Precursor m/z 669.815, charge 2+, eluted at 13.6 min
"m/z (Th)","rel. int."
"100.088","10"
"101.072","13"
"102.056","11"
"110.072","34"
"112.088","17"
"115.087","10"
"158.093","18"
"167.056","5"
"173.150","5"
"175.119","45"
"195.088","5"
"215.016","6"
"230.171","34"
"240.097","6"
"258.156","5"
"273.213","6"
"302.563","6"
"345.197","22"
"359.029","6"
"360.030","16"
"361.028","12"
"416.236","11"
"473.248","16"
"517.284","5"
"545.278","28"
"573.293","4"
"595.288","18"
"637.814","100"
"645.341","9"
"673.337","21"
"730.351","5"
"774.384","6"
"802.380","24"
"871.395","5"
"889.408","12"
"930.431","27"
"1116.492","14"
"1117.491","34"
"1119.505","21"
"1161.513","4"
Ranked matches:
#1 (tmt)-DAEQESQM(ox)R | 99%
Mods: a TMT 6/10/11-plex tag on the N-terminus and oxidation on M8
Molecular formula: C49[13C]4H88N15[15N]O22S
Monoisotopic mass: 1337.6084 Da
From protein: Guided entry of tail-anchored proteins factor 1 (Get1, Q8K0D7)
Protein positions: 42-50
Organism: Mus musculus
Measured neutral mass: 1337.615 Da
Order taken from the database: Q7-M8
Identified fragments: 637.814 -> precursor-CH4SO++; 175.119 -> y1+; 230.171 -> tag ion; 545.278 -> b3+; 930.431 -> y8-CH4SO+; 802.380 -> b5+; 345.197 -> b1+; 673.337 -> b4+; 158.093 -> y1-NH3+; 112.088 -> Imm-R-NH3; 473.248 -> y4-CH4SO+; 101.072 -> Imm-Q; 889.408 -> b6+; 102.056 -> Imm-E; 416.236 -> b2+; 645.341 -> a4+; 774.384 -> a5+; 871.395 -> b6-H2O+; 730.351 -> y6-CH4SO+; 517.284 -> a3+; 258.156 -> y2-CH4SO+

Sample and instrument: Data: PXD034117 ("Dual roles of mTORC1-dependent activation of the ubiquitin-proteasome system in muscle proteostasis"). The origin of the sample is Mus musculus. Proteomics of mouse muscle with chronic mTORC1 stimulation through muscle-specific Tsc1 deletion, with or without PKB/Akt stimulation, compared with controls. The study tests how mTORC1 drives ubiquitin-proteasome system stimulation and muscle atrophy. Gastrocnemius or tibialis anterior lysed in SDC, trypsin digested, TMT 10-plex labeled, high-pH fractionated into 12 fractions; nanoLC (EASY-nLC 1000, C18, 90 min gradient) on Q Exactive HF, HCD. Sample details: material: skeletal muscle. Proteins were proteolysed with trypsin. MS instrument: Q Exactive HF.